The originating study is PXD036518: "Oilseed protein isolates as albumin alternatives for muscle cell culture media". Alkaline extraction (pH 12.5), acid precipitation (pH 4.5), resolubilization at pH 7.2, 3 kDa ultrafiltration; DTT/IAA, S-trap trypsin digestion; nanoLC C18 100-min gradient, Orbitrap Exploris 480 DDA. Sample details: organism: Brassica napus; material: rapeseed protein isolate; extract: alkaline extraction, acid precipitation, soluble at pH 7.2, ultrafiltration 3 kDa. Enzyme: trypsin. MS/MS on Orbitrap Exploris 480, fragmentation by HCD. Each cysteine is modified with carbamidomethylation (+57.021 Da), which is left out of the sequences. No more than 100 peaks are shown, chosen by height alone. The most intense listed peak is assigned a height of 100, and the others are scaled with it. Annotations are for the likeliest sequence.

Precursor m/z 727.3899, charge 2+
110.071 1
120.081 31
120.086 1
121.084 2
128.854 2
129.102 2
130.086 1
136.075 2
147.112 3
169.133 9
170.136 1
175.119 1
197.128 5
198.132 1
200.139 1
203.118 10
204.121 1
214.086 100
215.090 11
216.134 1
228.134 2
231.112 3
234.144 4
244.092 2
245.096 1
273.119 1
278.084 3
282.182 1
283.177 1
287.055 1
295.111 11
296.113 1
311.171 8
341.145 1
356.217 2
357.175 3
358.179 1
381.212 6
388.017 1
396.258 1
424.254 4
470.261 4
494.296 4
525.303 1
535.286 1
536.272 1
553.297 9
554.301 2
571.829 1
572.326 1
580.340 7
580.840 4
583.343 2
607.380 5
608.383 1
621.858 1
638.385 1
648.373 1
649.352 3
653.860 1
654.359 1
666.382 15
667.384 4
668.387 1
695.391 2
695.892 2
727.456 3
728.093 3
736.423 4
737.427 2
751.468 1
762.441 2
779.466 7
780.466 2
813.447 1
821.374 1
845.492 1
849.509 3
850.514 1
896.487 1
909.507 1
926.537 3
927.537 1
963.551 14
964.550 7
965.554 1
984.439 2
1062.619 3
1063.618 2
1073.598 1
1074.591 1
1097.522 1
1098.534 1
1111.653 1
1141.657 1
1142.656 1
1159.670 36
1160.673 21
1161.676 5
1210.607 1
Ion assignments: 120.081 imm(F); 121.084 imm(F) iso1; 129.102 y1-H2O+; 130.086 y1-NH3+; 147.112 y1+; 216.134 y2-H2O+; 231.112 b2-CH4SO+; 234.144 y2+; 295.111 b2+; 296.113 b2+ iso1; 311.171 internal PVN; 356.217 internal LEL; 357.175 internal NLE; 358.179 internal NLE iso1; 381.212 y3+; 424.254 internal PVNL; 470.261 internal NLEL; 494.296 y4+; 553.297 internal PVNLE; 554.301 internal PVNLE iso1; 571.829 y10-NH3++; 572.326 y10-NH3++ iso1; 580.340 y10++; 580.840 y10++ iso1; 607.380 y5+; 608.383 y5+ iso1; 621.858 y11-CH4SO++; 653.860 y11++; 654.359 b6-CH4SO+; 666.382 internal PVNLEL; 667.384 internal PVNLEL iso1; 668.387 internal PVNLEL iso2; 695.391 parent-CH4SO++; 695.892 parent-CH4SO++ iso1; 736.423 y6+; 737.427 y6+ iso1; 849.509 y7+; 850.514 y7+ iso1; 896.487 b8-CH4SO+; 963.551 y8+; 964.550 y8+ iso1; 965.554 y8+ iso2; 1062.619 y9+; 1063.618 y9+ iso1; 1141.657 y10-H2O+; 1159.670 y10+; 1160.673 y10+ iso1; 1161.676 y10+ iso2
Potential peptides: {"FM[Oxidation]PVNLELIFSK": 0.99}
Mods: oxidation on M2 | Chemical formula: C69H108N14O18S | Calculated mass: 1452.7687 Da | Matched intensity: 55% | Backbone bonds with an ion: 11 of 11 | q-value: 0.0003 | Residues whose order the peaks leave open: none